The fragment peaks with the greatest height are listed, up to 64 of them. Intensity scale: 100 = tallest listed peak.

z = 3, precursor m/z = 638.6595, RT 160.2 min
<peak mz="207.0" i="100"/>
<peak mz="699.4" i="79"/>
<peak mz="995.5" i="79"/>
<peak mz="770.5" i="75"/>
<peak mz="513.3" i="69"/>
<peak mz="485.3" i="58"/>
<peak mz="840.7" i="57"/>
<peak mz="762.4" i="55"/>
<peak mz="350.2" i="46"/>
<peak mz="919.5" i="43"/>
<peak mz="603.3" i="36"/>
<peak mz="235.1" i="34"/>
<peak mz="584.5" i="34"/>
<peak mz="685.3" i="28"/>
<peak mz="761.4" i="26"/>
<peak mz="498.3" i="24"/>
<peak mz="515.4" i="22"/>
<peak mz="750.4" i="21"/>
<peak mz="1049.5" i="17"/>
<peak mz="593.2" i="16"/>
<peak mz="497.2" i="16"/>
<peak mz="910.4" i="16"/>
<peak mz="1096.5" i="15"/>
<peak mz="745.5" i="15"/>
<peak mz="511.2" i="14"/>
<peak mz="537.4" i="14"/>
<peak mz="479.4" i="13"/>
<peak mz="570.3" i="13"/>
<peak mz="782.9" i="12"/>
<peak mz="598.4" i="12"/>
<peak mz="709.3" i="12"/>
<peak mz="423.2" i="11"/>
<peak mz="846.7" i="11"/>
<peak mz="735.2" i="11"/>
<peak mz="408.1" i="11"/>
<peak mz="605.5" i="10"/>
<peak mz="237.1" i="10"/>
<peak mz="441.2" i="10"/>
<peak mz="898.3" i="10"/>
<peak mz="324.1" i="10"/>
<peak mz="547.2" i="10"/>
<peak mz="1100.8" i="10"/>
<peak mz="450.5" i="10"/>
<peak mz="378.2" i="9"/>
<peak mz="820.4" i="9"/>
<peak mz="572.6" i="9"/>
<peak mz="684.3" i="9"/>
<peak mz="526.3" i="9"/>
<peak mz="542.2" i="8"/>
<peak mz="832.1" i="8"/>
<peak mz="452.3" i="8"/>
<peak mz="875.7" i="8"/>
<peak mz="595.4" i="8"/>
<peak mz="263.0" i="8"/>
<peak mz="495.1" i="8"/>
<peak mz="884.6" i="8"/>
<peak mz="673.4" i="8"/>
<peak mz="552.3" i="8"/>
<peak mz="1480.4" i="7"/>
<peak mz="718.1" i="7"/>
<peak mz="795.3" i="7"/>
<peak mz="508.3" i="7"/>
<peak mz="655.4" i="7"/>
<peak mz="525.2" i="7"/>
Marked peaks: 485.3 y_5, 584.5 y_6 +V, 699.4 y_7 +D, 770.5 y_8 +A, 995.5 y_10 +PQ, 498.3 y_10(2+), 709.3 y_13(2+) +WHV, 782.9 y_14(2+) +F, 840.7 y_15(2+) +D, 235.1 b_2 +SF, 350.2 b_3 +D, 497.2 b_4 +F, 820.4 b_6 +WH, 919.5 b_7 +V, 572.6 b_9(2+) +PQ, 884.6 b_16(2+), 207.0 a_2, 655.4 a_5, 441.2 y_9-NH3(2+) or y_9-H2O(2+)
Peptide: SFDFWHVPQADVPAGLK (very high)
Modifications: none | Molecular formula: C91H128N22O24 | Calculated monoisotopic mass: 1912.9472 Da | Share of listed intensity explained: 52% | Bonds covered: 10 of 16 | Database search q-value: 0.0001 | From protein: Hypothetical_protein_conserved (CGC20_7185, A0A504X503) | Residues: 66-82 | Organism: Leishmania donovani | Order not fixed by the main ion series: S1-F2, W5-H6, P8-Q9, P13-L16

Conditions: Species sampled: Leishmania donovani. Recorded for this sample: strain: HU3; material: promastigote cells; time: mid-logarithmic growth phase; medium: RPMI with 10% fetal bovine serum and hemin. The protease here was trypsin. These spectra were measured on LTQ Orbitrap Velos. Fragments were measured at unit resolution, so match them within 0.5 m/z.